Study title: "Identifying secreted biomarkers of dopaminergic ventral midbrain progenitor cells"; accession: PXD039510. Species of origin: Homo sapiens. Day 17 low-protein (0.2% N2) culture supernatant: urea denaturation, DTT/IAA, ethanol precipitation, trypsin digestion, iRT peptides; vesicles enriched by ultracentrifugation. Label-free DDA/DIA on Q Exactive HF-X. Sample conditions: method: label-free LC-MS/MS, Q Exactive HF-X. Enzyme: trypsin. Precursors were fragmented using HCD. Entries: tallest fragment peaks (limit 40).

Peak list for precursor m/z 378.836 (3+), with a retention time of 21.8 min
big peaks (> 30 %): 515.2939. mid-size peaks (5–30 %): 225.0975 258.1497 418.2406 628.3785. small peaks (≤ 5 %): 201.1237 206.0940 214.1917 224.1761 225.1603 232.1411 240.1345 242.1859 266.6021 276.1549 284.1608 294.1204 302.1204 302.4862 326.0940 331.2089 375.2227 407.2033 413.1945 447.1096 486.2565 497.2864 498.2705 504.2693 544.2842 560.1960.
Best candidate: SHC(+119.00)IAEVEK
Confidence in the match: fair, 75%
Could also be: anything else - speculative, 25%
Interpreted peaks: 225.0975 (b2), 276.1549 (y2), 375.2227 (y3), 447.1096 (b3), 486.2565 (y4-H2O), 504.2693 (y4), 560.1960 (b4)